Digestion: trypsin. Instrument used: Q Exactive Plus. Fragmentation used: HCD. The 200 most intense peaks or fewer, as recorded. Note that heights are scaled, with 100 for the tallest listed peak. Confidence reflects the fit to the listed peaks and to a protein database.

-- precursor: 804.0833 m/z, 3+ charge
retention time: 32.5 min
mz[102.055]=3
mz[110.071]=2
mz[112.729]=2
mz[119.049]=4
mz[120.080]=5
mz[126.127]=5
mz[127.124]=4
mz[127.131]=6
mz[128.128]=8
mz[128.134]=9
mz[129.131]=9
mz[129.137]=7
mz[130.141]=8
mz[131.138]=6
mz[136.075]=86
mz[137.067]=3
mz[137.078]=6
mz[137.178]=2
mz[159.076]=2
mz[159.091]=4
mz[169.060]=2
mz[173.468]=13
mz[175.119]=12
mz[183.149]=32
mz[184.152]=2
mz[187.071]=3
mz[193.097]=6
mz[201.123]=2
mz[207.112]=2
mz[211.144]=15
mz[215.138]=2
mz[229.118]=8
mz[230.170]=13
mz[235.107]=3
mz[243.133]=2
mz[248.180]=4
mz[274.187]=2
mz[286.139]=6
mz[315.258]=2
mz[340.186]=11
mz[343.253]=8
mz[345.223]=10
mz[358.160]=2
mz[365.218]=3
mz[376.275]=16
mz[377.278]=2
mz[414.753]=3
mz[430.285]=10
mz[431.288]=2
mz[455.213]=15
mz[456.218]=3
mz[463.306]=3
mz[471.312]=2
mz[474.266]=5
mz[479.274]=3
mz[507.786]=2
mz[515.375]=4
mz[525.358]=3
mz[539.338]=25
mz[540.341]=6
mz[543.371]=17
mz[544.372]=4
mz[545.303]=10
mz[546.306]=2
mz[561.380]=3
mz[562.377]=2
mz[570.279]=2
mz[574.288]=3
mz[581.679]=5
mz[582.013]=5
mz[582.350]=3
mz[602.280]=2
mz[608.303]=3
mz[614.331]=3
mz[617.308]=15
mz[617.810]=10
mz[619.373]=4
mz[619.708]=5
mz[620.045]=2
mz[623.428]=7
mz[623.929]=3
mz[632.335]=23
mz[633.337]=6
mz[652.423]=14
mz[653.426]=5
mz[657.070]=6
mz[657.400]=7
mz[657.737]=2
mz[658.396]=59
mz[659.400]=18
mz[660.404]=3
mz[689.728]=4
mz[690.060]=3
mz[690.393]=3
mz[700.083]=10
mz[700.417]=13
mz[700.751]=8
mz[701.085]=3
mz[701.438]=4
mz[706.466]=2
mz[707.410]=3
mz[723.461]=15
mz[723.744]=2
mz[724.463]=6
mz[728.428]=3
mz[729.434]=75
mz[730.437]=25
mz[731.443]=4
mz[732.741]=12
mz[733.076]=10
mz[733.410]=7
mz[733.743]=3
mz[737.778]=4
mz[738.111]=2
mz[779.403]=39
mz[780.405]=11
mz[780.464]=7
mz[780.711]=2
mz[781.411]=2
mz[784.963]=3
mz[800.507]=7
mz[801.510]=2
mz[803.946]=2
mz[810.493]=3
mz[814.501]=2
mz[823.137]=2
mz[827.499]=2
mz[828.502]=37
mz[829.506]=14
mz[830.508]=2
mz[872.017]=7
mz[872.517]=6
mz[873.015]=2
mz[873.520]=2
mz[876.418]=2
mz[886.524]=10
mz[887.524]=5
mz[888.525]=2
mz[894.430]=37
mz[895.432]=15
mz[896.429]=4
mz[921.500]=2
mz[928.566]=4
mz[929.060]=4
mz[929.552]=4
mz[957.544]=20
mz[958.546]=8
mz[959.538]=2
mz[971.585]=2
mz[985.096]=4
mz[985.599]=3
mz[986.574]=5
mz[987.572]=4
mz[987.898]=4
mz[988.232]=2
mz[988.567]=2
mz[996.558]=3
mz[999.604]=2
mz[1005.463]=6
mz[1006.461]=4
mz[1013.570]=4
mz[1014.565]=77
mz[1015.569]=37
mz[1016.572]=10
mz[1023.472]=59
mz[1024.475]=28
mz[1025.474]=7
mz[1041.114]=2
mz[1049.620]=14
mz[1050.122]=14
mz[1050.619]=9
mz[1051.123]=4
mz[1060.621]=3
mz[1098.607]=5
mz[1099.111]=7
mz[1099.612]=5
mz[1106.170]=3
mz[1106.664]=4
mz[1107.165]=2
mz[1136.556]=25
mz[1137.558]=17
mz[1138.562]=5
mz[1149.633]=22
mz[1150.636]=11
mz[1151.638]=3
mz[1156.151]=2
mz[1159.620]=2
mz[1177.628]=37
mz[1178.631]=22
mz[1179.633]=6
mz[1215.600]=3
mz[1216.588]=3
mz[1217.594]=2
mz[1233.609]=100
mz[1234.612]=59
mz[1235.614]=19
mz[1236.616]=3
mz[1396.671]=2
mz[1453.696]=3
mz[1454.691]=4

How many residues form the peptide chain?
20 residues long.

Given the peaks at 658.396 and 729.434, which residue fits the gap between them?
Subtraction gives 71.038, which matches the residue mass of alanine (A) (71.037).

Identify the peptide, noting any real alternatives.
[+229.1629]-LSIN[+0.9840]AVEGYPLEDFSAEAVR (very high, 99%)

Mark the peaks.
Imm-E at 102.055; Imm-F at 120.080; tag reporter at 126.127; tag reporter at 127.124; tag reporter at 127.131; tag reporter at 128.128; tag reporter at 128.134; tag reporter at 129.131; tag reporter at 129.137; tag reporter at 130.141; tag reporter at 131.138; Imm-Y at 136.075; Imm-Y isotope at 137.078; int. SA at 159.076; y1 at 175.119; int. PL-CO at 183.149; int. PL-CO isotope at 184.152; int. N[+0.9840]A at 187.071; int. SI at 201.123; int. FS-CO at 207.112; int. PL at 211.144; int. LE-CO at 215.138; int. IN[+0.9840] at 229.118; cleaved tag at 230.170; int. FS at 235.107; int. LE at 243.133; y2 at 274.187; int. N[+0.9840]AV at 286.139; a1 at 315.258; int. PLE at 340.186; b1 at 343.253; y3 at 345.223; int. LED at 358.160; b2 at 430.285; b2 isotope at 431.288; int. PLED at 455.213; int. PLED isotope at 456.218; y4 at 474.266; a3 at 515.375; b3-H2O at 525.358; b3 at 543.371; b3 isotope at 544.372; y5 at 545.303; y5 isotope at 546.306; int. PLEDF at 602.280; y11-H2O^2+ at 608.303; y11^2+ at 617.308; y11^2+ isotope at 617.810; y6 at 632.335; y6 isotope at 633.337; b4 at 658.396; b4 isotope at 659.400; b4 2nd isotope at 660.404; a5 at 701.438; b5 at 729.434; b5 isotope at 730.437; b5 2nd isotope at 731.443; y7 at 779.403; y7 isotope at 780.405; y7 2nd isotope at 781.411; a6 at 800.507; a6 isotope at 801.510; b6-H2O at 810.493; b6 at 828.502; b6 isotope at 829.506; b6 2nd isotope at 830.508; y8-H2O at 876.418; y8 at 894.430; y8 isotope at 895.432; y8 2nd isotope at 896.429; a7 at 929.552; b7 at 957.544; b7 isotope at 958.546; a8 at 986.574; a8 isotope at 987.572; a8 2nd isotope at 988.567; b8-H2O at 996.558; y9-H2O at 1005.463; y9-H2O isotope at 1006.461; b8 at 1014.565; b8 isotope at 1015.569; b8 2nd isotope at 1016.572; y9 at 1023.472; y9 isotope at 1024.475; y9 2nd isotope at 1025.474; y10 at 1136.556; y10 isotope at 1137.558; y10 2nd isotope at 1138.562; a9 at 1149.633; a9 isotope at 1150.636; a9 2nd isotope at 1151.638; b9-H2O at 1159.620; b9 at 1177.628; b9 isotope at 1178.631; b9 2nd isotope at 1179.633; y11-H2O at 1215.600; y11-NH3 at 1216.588; y11-NH3 isotope at 1217.594; y11 at 1233.609; y11 isotope at 1234.612; y11 2nd isotope at 1235.614; y11 3rd isotope at 1236.616; y12 at 1396.671; y13 at 1453.696; y13 isotope at 1454.691